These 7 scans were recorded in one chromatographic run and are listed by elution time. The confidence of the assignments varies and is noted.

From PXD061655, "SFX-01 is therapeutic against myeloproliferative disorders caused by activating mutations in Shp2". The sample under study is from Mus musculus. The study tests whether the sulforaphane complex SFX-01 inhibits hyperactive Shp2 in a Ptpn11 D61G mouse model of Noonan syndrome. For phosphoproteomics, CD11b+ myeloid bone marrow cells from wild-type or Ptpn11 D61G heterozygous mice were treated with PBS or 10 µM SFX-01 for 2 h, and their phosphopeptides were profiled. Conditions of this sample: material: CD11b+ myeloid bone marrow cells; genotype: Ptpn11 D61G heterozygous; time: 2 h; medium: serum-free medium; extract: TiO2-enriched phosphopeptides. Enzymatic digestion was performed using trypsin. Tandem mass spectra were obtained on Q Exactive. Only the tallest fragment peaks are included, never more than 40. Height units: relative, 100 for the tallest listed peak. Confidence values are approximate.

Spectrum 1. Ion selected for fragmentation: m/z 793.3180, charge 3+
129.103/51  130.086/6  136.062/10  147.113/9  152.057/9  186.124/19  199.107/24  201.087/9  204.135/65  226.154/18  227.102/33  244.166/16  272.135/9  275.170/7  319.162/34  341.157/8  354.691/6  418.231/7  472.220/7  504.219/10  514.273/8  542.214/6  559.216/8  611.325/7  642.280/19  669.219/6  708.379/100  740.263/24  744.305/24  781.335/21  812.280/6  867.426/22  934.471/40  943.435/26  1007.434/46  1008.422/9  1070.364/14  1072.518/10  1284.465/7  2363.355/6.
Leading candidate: S[Phospho]TSDNREEAEATPETEM[Oxidation]EAGK
Assignment confidence: low
Other contenders: STS[Phospho]DNREEAEATPETEM[Oxidation]EAGK [very low]; ST[Phospho]SDNREEAEATPETEM[Oxidation]EAGK [very low]
The doubt is over which residue is modified.
Protein match: Rho GTPase-activating protein 30 (Arhgap30, Q640N3)
Ion assignments (best match):
ion	m/z
y2	204.135
y1-H2O	129.103
y9	1007.434
y9-CH4SO	943.435
y7	781.335
y2-H2O	186.124
b9	1070.364
y9++	504.219
y1	147.113
y3	275.170
y9-CH4SO++	472.220
y1-NH3	130.086

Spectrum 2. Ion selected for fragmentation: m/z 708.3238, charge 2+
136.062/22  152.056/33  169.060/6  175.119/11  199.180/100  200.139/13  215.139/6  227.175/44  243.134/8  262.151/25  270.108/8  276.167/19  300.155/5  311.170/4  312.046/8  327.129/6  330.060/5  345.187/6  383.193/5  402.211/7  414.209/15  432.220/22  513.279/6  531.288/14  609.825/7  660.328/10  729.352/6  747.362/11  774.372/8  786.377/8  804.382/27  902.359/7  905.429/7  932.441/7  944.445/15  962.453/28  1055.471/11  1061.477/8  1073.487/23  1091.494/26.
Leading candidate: LLEGTGSEVSS[Phospho]TR
Assignment confidence: high
Other contenders: LLEGTGSEVS[Phospho]STR [very low]
The doubt is over which residue is modified.
Formula: C54H95N16O26P | Intensity explained: 58% | Protein match: Leukotriene B4 receptor 1 (Ltb4r, O88855)
Ion assignments (best match):
ion	m/z
a2	199.180
b2	227.175
y10-H3PO4	962.453
y8-H3PO4	804.382
y11-H3PO4	1091.494
y4-H3PO4	432.220
y2	276.167
y5-H3PO4	531.288
y1	175.119
y7-H3PO4	747.362
y6-H3PO4	660.328
internal-LE	243.134
y9-H3PO4	905.429
y8	902.359
y3-H3PO4	345.187
internal-LE-CO	215.139
internal-LEG	300.155

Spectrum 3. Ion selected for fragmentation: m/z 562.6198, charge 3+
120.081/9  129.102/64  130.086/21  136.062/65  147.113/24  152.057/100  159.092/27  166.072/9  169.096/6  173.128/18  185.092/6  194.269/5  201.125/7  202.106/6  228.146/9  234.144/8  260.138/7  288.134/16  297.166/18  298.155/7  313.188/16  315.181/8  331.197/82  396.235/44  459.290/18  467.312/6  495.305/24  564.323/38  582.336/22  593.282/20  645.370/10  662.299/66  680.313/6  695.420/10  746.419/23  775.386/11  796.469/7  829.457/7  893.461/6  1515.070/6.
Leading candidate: RAS[Phospho]VVSLM[Oxidation]TWKPSK
Assignment confidence: very high
Formula: C71H121N20O23PS | Intensity explained: 68% | Protein match: Protein EVI2B (Evi2b, Q8VD58)
Ion assignments:
ion	m/z
y3	331.197
b6-H2O	662.299
y1-H2O	129.102
b4-H3PO4	396.235
immonium W	159.092
y1	147.113
b5-H3PO4	495.305
y6	746.419
b6-H3PO4	582.336
y1-NH3	130.086
b5	593.282
b3-H3PO4	297.166
y4	459.290
internal-SL-CO	173.128
y3-H2O	313.188
b5-H2O++	288.134
b7-H2O	775.386
b7-H3PO4	695.420
y5	645.370
b2	228.146
internal-WK	315.181
y2	234.144
y7-CH4SO	829.457
internal-SL	201.125
b6	680.313
y7	893.461
internal-PS	185.092

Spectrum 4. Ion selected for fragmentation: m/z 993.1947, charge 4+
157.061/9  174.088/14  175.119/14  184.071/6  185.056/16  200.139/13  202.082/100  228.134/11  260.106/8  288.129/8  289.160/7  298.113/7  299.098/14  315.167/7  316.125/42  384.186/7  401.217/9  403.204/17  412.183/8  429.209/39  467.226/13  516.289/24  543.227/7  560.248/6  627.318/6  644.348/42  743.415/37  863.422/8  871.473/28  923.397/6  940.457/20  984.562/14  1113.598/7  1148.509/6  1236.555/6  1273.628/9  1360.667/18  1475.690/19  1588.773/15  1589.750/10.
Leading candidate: NSNLMQANQTENHQLAES[Phospho]PGHLDSC[Carbamidomethyl]ELQVQLNNR
Assignment confidence: high
Other contenders: NSNLMQANQT[Phospho]ENHQLAESPGHLDSC[Carbamidomethyl]ELQVQLNNR [very low]
The doubt is over which residue is modified.
Formula: C157H254N53O62PS2 | Intensity explained: 91% | Protein match: Nuclear autoantigen Sp-100 (Sp100, O35892)
Ion assignments (best match):
ion	m/z
b2	202.082
y5	644.348
b3	316.125
b4	429.209
y6	743.415
y7	871.473
y4	516.289
y16++	940.457
y12	1475.690
y11	1360.667
y3	403.204
b2-NH3	185.056
y13	1588.773
a2	174.088
b3-NH3	299.098
y1	175.119
y8	984.562
internal-NL-CO	200.139
internal-NL	228.134
a4	401.217
y10	1273.628
internal-MQ	260.106
b4-NH3	412.183
y14++	863.422
a3	288.129
b3-H2O	298.113
b5-NH3	543.227
y2	289.160
internal-SNL	315.167
y9	1113.598
b5	560.248
b2-H2O	184.071

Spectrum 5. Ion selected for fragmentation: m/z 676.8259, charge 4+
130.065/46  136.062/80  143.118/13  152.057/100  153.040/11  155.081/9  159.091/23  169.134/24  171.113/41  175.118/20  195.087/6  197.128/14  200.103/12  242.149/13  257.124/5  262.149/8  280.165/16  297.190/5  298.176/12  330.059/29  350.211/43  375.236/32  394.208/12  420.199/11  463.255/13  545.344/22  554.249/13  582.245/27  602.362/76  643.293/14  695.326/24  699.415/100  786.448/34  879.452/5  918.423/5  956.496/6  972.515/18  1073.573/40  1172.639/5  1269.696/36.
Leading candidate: IGAQMGHPGS[Phospho]PNAHPVTWSPGGIISR
Assignment confidence: very high
Formula: C115H179N36O36PS | Intensity explained: 66% | Protein match: Tyrosine-protein kinase SYK (Syk, P48025)
Ion assignments:
ion	m/z
y7	699.415
y6	602.362
y7++	350.211
b2	171.113
y10	1073.573
y12	1269.696
y8	786.448
y3	375.236
internal-PV-CO	169.134
b7	695.326
immonium W	159.091
y5	545.344
y1	175.118
y9	972.515
internal-PVT-H2O	280.165
internal-PV	197.128
b3	242.149
a2	143.118
internal-PVT	298.176
internal-AQ	200.103
internal-PNAH	420.199
internal-PG	155.081
y2	262.149
y19-H3PO4++	956.496
internal-GH	195.087
internal-GAQ	257.124
y17-H3PO4++	879.452
b10-H3PO4	918.423
y11	1172.639

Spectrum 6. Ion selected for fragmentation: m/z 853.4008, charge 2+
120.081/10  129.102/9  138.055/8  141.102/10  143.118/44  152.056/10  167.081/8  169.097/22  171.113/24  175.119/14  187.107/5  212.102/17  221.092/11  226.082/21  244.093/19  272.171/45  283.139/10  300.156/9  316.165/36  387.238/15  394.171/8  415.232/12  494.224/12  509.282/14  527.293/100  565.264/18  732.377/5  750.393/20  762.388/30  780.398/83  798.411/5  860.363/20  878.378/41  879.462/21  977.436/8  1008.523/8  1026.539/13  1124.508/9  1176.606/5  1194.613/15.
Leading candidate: GIENPAFVPSS[Phospho]PGTPR
Assignment confidence: high
Other contenders: GIENPAFVPS[Phospho]SPGTPR [very low]
The doubt is over which residue is modified.
Formula: C72H113N20O26P | Intensity explained: 80% | Protein match: Solute carrier organic anion transporter family member 4C1 (Slco4c1, Q8BGD4)
Ion assignments (best match):
ion	m/z
y5	527.293
y8-H3PO4	780.398
y2	272.171
a2	143.118
y8	878.378
internal-PAF	316.165
b2	171.113
internal-PA	169.097
y9-H3PO4	879.462
internal-EN-H2O	226.082
y8-H2O	860.363
internal-EN	244.093
b6-NH3	565.264
internal-NP	212.102
y5-H2O	509.282
y1	175.119
y10-H3PO4	1026.539
internal-PAFV	415.232
b5-NH3	494.224
internal-NPA	283.139
internal-PA-CO	141.102
immonium F	120.081
b3	300.156
y10	1124.508
y9	977.436

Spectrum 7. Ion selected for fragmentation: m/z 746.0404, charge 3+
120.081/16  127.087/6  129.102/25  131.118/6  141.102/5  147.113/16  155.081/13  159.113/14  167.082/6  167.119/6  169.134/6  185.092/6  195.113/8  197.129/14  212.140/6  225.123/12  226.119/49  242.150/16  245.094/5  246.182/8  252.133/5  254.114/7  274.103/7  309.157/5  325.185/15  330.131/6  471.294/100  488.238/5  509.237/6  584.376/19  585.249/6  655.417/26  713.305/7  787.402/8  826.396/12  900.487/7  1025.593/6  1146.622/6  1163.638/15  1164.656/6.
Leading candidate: IQDTGDTILSS[Phospho]PSSVALPQVK
Assignment confidence: low
Other contenders: IQDTGDTILS[Phospho]SPSSVALPQVK [very low]
The doubt is over which residue is modified.
Ion assignments (best match):
ion	m/z
y4	471.294
internal-PQ	226.119
y6	655.417
y1-H2O	129.102
y5	584.376
b2	242.150
y1	147.113
internal-PQV	325.185
b2-NH3	225.123
b8-H2O	826.396
y2	246.182
internal-DTG	274.103
b7-H2O	713.305
internal-PS-H2O	167.082
y10	1025.593
internal-PS	185.092